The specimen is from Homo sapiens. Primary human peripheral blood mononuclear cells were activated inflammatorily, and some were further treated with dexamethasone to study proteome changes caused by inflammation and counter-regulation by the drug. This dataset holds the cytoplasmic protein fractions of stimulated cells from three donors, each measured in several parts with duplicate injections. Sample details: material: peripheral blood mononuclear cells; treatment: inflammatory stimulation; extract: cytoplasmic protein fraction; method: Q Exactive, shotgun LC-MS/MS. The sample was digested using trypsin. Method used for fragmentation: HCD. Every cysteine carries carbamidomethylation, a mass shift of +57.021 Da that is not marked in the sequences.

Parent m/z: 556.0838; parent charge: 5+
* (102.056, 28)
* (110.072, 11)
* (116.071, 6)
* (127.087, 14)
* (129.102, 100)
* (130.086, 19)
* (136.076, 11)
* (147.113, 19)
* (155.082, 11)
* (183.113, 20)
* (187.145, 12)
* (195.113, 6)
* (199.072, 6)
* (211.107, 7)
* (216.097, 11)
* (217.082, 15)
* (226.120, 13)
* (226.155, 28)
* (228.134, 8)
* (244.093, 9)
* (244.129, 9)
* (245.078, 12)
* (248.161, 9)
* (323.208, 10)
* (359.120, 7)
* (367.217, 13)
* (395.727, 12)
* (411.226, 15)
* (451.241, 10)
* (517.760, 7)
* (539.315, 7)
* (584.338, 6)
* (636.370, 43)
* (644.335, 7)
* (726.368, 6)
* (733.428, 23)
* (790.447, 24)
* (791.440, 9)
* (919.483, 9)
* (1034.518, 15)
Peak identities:
129.102: y(1)-H2O
636.370: y(5)
226.155: internal KP
102.056: imm E
790.447: y(7)
733.428: y(6)
147.113: y(1)
130.086: y(1)-NH3
411.226: y(3)
217.082: internal SE
1034.518: y(9)
127.087: internal GP-CO
367.217: y(6)++
395.727: y(7)++
245.078: internal ED
155.082: internal GP
136.076: imm Y
216.097: internal NE-CO
323.208: internal PPK
451.241: y(8)-H2O++
244.093: internal NE
919.483: y(8)
244.129: internal DK
248.161: y(2)
228.134: b(2)
359.120: internal NED
517.760: y(9)++
211.107: b(2)-NH3
539.315: y(4)
584.338: internal PKETK
116.071: y(2)-NH3++
199.072: internal SE-H2O
195.113: internal PP
726.368: y(19)+++
Candidates:
#1 LNEDKPKETKSEETLDEGPPKYTK (0.90)
Chemical formula: C120H194N30O45
Precursor mass error: +0.4 ppm
Matched intensity: 88%
Bond coverage: 11 of 23
Organism: Homo sapiens
Measured neutral mass: 2775.383 Da